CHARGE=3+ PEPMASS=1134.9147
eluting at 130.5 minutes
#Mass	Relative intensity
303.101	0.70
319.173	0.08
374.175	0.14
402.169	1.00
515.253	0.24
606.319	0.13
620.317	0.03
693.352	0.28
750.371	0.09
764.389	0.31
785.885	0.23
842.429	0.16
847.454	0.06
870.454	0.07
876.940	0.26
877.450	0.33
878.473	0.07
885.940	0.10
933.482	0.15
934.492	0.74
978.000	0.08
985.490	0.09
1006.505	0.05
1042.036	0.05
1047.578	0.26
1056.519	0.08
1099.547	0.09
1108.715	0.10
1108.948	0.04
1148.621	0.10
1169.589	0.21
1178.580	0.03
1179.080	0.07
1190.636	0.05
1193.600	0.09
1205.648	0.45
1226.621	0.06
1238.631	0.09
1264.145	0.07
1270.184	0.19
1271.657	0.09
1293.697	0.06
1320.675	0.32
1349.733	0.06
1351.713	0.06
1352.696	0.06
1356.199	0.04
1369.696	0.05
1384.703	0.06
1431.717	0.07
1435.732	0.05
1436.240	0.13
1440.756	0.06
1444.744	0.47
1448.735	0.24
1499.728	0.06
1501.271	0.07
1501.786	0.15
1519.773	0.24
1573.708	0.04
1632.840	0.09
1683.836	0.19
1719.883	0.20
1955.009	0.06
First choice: (ac)-MEVLPSAVHQHIDAISLAQDGTLGLASSSLSGR - 99%
Modifications: acetylation on the N-terminus
Elemental formula: C145H240N42O50S
Monoisotopic mass: 3401.7249 Da
Mass error: -0.8 ppm
Matched intensity: 83%
Annotation: 303.101 = b2, 319.173 = y3, 374.175 = a3, 402.169 = b3, 515.253 = b4, 606.319 = y6, 620.317 = internal PSAVHQ, 693.352 = y7, 750.371 = b13(2+), 764.389 = y8, 785.885 = b14(2+), 842.429 = b15(2+), 876.940 = b16-H2O(2+), 885.940 = b16(2+), 933.482 = b17-H2O(2+), 934.492 = y10, 978.000 = b18(2+), 1006.505 = b9, 1042.036 = b19(2+), 1047.578 = y11, 1099.547 = b20(2+), 1148.621 = y12, 1169.589 = b22-H2O(2+), 1178.580 = b22(2+), 1179.080 = b22(2+) iso1, 1205.648 = y13, 1226.621 = b23-NH3(2+), 1320.675 = y14, 1352.696 = y27(2+), 1384.703 = b12, 1431.717 = y15-NH3, 1435.732 = y29-H2O(2+), 1436.240 = y29-NH3(2+), 1444.744 = y29(2+), 1448.735 = y15, 1499.728 = b13, 1501.271 = y30(2+), 1501.786 = y30(2+) iso1, 1519.773 = y16, 1632.840 = y17, 1683.836 = b15, 1719.883 = y18, 1955.009 = b18

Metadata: The biological material was derived from Nematostella vectensis. enzyme=trypsin. Mass spectrometer: Q Exactive. Fragmentation method: HCD.